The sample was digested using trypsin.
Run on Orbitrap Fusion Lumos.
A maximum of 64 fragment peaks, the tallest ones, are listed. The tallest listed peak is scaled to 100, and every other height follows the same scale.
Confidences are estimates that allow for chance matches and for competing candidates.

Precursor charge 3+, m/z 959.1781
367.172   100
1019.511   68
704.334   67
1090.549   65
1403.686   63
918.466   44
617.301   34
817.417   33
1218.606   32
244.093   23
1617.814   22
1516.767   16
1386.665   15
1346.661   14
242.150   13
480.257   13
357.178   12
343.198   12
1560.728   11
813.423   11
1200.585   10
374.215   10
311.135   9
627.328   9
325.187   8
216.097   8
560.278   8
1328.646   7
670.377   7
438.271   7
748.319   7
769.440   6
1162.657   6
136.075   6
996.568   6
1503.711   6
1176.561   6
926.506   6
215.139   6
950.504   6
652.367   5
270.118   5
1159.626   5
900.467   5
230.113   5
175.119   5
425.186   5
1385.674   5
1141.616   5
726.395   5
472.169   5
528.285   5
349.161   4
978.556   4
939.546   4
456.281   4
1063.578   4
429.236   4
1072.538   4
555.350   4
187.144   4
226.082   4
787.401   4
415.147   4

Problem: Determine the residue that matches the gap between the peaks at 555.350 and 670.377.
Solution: Here the gap is 115.027, a match for aspartate (D) with its residue mass of 115.027.

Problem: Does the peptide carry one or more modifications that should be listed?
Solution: No, there is none to report.

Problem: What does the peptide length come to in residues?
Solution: 28 residues in total.

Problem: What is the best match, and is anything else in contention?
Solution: LQTLVDVGLGYVTLGQQATTLSGGEAQR (prob. 0.99)

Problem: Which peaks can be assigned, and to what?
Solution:
136.075 immonium Y
175.119 y1
187.144 int. TL-CO
215.139 int. TL
226.082 int. GGE-H2O
230.113 int. QT
242.150 b2
244.093 int. GGE
325.187 b3-H2O
343.198 b3
374.215 y3
429.236 int. TLVD
438.271 b4-H2O
456.281 b4
555.350 b5
560.278 y5
617.301 y6
652.367 b6-H2O
670.377 b6
704.334 y7
769.440 b7
817.417 y8
918.466 y9
939.546 b9
978.556 b10-H2O
996.568 b10
1019.511 y10
1072.538 y11-H2O
1090.549 y11
1141.616 b11-H2O
1159.626 b11
1200.585 y12-H2O
1218.606 y12
1328.646 y13-H2O
1346.661 y13
1385.674 y14-H2O
1386.665 y14-NH3
1403.686 y14
1516.767 y15
1617.814 y16

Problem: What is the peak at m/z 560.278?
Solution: That's y5 at m/z 560.278, in other words the last 5 residues (GEAQR), charge 1+.

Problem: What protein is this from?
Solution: UvrABC system protein A (uvrA, P63382), residues 808 to 835.